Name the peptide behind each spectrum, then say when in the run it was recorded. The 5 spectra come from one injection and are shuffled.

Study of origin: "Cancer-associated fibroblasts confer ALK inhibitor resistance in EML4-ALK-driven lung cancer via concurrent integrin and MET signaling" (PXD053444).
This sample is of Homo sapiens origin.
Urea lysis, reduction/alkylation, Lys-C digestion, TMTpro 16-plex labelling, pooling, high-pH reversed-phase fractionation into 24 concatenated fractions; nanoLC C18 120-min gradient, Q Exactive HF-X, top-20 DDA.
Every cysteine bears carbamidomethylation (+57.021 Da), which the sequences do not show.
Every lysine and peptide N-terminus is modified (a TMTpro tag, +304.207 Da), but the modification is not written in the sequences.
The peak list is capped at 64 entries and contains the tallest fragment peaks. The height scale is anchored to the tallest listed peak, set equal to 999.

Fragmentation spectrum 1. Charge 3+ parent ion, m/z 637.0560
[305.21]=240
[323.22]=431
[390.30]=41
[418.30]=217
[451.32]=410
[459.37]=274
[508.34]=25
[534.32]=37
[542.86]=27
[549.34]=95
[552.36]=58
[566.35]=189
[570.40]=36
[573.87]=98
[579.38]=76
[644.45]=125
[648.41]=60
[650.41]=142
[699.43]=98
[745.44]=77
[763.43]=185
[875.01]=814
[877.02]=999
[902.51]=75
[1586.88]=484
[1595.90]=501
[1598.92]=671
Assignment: IMVDRINLAQK
Confidence in the match: 0.99
Assignments:
- 451.32: y1
- 305.21: whole tag
- 418.30: b1
- 763.43: b4
- 650.41: y3
- 573.87: y7++
- 549.34: b2
- 579.38: y2
- 902.51: b5-NH3
- 648.41: b3
- 390.30: a1
Eluted at 54.0 min

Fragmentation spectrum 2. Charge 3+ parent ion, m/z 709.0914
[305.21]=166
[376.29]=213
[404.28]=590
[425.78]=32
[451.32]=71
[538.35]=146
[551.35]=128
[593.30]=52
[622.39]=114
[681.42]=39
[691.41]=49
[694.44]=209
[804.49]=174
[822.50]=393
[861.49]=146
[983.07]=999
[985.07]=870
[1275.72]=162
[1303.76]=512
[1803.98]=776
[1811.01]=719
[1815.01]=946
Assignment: VFASLPQVERGVSK
Confidence in the match: 0.99
Assignments:
- 404.28: b1
- 1303.76: y9
- 822.50: b5
- 376.29: a1
- 694.44: y4
- 804.49: b5-H2O
- 305.21: whole tag
- 1275.72: b9
- 538.35: y2
- 861.49: y13++
- 551.35: b2
- 622.39: b3
- 451.32: y1
- 691.41: b4-H2O
- 425.78: y5++
Eluted at 56.8 min

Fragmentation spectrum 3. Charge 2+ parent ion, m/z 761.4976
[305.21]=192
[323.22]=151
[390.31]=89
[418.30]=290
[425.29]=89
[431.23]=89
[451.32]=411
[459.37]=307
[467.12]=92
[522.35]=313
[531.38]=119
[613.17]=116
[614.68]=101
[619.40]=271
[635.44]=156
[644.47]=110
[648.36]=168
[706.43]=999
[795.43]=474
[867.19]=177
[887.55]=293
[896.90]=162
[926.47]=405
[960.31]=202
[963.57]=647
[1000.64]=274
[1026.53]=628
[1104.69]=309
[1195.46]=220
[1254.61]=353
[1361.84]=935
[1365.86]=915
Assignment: LLLNELAK
Confidence in the match: 0.95
Assignments:
- 451.32: y1
- 1104.69: y7
- 887.55: b5
- 418.30: b1
- 1000.64: b6
- 305.21: whole tag
- 635.44: y3
- 531.38: b2
- 644.47: b3
- 390.31: a1
Eluted at 65.9 min

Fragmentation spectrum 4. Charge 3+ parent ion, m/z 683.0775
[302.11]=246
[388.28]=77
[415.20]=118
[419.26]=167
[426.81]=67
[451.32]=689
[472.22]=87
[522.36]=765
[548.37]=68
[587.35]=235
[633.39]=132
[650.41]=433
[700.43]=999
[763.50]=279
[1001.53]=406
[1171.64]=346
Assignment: NPALWDLGIIQAK
Confidence in the match: 0.99
Assignments:
- 700.43: b4
- 522.36: y2
- 451.32: y1
- 650.41: y3
- 1001.53: b6
- 1171.64: b8
- 763.50: y4
- 302.11: int WD
- 587.35: b3
- 419.26: b1
- 633.39: y3-NH3
- 415.20: int LWD
- 472.22: int WDLG
Eluted at 74.1 min

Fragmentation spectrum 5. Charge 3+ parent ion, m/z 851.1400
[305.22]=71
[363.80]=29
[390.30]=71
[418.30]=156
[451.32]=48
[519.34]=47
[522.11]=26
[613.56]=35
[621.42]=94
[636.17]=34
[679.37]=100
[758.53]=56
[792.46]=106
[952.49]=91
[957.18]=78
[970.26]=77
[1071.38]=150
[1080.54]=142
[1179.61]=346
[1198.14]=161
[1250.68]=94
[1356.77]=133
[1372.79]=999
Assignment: ITCLCQVPQNAANRGLK
Confidence in the match: 0.99
Assignments:
- 1372.79: y10
- 1179.61: b7
- 418.30: b1
- 1080.54: b6
- 792.46: b4
- 679.37: b3
- 621.42: y3
- 952.49: b5
- 305.22: whole tag
- 390.30: a1
- 451.32: y1
- 519.34: b2
Eluted at 50.7 min